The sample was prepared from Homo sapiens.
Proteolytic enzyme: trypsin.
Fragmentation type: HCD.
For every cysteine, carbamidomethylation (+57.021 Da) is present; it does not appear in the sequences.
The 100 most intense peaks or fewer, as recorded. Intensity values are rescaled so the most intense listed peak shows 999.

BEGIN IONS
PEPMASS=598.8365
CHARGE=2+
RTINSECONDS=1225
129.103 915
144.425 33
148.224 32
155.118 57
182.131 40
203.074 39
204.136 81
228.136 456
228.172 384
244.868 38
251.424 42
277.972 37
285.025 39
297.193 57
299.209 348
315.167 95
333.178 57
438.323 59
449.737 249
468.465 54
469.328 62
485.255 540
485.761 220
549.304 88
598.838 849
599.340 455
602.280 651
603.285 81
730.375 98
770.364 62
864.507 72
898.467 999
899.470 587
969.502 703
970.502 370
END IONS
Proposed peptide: VKAPAKPGDEGK (99%)
Elemental formula: C52H89N15O17
Theoretical neutral mass: 1195.6561 Da
Precursor mass error: +2.0 ppm
Protein match: Pleckstrin homology domain-containing family G member 5 (PLEKHG5, O94827)
Protein positions: 145-156
Species: Homo sapiens
Residues the ladder does not order: P4-A5, P7-D9, G11-K12
What each peak is: 129.103 (y1-H2O) | 204.136 (y2) | 228.172 (b2) | 297.193 (internal-KAP) | 299.209 (b3) | 315.167 (y3-H2O) | 333.178 (y3) | 449.737 (y9^2) | 485.255 (y10^2) | 485.761 (y10^2 13C) | 549.304 (y11^2) | 598.838 (parent^2) | 599.340 (parent^2 13C) | 602.280 (y6) | 603.285 (y6 13C) | 730.375 (y7) | 898.467 (y9) | 899.470 (y9 13C) | 969.502 (y10) | 970.502 (y10 13C)